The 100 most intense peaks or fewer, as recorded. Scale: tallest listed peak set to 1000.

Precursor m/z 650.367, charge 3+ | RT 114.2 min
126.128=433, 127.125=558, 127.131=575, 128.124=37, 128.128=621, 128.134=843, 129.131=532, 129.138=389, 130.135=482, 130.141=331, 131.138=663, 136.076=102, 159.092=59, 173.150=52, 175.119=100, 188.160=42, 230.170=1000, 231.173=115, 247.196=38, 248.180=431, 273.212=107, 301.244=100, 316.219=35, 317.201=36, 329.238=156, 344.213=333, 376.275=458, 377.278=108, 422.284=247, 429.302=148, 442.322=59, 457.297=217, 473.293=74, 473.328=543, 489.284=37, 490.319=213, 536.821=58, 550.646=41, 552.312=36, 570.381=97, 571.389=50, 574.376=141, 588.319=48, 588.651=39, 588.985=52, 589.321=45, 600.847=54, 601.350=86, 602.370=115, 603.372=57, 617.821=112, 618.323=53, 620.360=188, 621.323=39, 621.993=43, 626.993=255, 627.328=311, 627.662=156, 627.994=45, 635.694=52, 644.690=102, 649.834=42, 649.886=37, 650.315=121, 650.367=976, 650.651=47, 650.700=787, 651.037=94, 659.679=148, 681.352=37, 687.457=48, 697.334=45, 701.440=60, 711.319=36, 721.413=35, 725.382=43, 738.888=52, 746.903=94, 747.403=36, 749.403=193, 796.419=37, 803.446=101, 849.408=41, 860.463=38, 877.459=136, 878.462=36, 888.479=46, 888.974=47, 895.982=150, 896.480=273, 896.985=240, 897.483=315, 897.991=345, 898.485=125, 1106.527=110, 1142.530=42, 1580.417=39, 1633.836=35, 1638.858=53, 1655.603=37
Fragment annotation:
376.275 y_1
473.328 y_2
574.376 y_3
687.457 y_4
422.284 y_5++
536.821 y_7++
600.847 y_8++
746.903 y_10++
803.446 y_11++
344.213 b_1
457.297 b_2
620.360 b_3
749.403 b_4
877.459 b_5
1106.527 b_7
738.888 b_10++
316.219 a_1
429.302 a_2
721.413 a_4
644.690 parent-NH3+++
650.367 parent+++
136.076 imm Y
230.170 whole tag
126.128 reporter ion
127.125 reporter ion
127.131 reporter ion
128.124 reporter ion
128.128 reporter ion
128.134 reporter ion
129.131 reporter ion
129.138 reporter ion
130.135 reporter ion
130.141 reporter ion
131.138 reporter ion
231.173 whole tag iso1
377.278 y_1 iso1
650.700 parent+++ iso1
651.037 parent+++ iso2
747.403 y_10++ iso1
878.462 b_5 iso1
Top candidate: [TMT6plex]-NIYEQNDRLTPK[TMT6plex]
Match confidence: very high, 99%
Theoretical neutral mass: 1948.0784 Da
Explained intensity: 68%
Cleavages seen: 10 of 11
Protein: Moesin (MSN, P26038)
Taxon: Homo sapiens
Measured neutral mass: 1948.079 Da
Specificity: one end was not made by the enzyme
Residues the ladder does not order: N6-D7

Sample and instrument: Biological source: Homo sapiens. Experimental condition: material: lung tissue; clinical group: never-smoker lung adenocarcinoma without EGFR or ALK alteration; extract: tryptic peptides, high-pH reversed-phase fraction, global proteome; fraction: 18. Digestion enzyme: trypsin. Spectra from Q Exactive, fragmentation method HCD.